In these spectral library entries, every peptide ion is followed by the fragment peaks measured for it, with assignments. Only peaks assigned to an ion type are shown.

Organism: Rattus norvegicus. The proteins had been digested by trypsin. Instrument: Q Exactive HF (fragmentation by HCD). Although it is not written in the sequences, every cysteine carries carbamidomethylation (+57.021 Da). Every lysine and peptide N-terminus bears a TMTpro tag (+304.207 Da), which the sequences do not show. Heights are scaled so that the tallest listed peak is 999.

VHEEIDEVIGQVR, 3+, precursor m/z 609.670
(158.092 84) = y1-NH3
(175.119 302) = y1
(186.087 97) = internal GQ
(201.123 34) = internal ID-CO
(229.118 71) = internal ID
(231.098 42) = internal EE-CO
(241.082 50) = internal EE-H2O
(245.077 147) = internal DE
(249.098 38) = internal HE-H2O
(257.161 115) = y2-NH3
(259.092 65) = internal EE
(267.109 83) = internal HE
(271.174 702) = b2 2+
(274.187 41) = y2
(299.171 93) = internal IGQ
(305.214 140) = whole tag
(335.695 565) = b3 2+
(344.145 80) = internal DEV
(358.161 50) = internal EID
(376.288 195) = a1
(378.140 68) = internal HEE-H2O
(391.211 42) = b4-H2O 2+
(396.151 42) = internal HEE
(398.240 39) = internal VIGQ
(400.217 586) = b4 2+
(402.246 38) = y3
(404.282 999) = b1
(442.241 74) = y4-NH3
(456.759 48) = b5 2+
(459.267 284) = y4
(505.267 46) = b6-H2O 2+
(513.347 88) = a2
(514.273 192) = b6 2+
(541.342 368) = b2
(555.325 48) = y5-NH3
(572.351 335) = y5
(578.794 49) = b7 2+
(670.385 85) = b3
(671.420 212) = y6
(782.452 71) = y7-H2O
(799.427 69) = b4
(800.463 250) = y7
(915.489 293) = y8
(1028.574 100) = y9
(1157.616 59) = y10
Posterior probability: 99%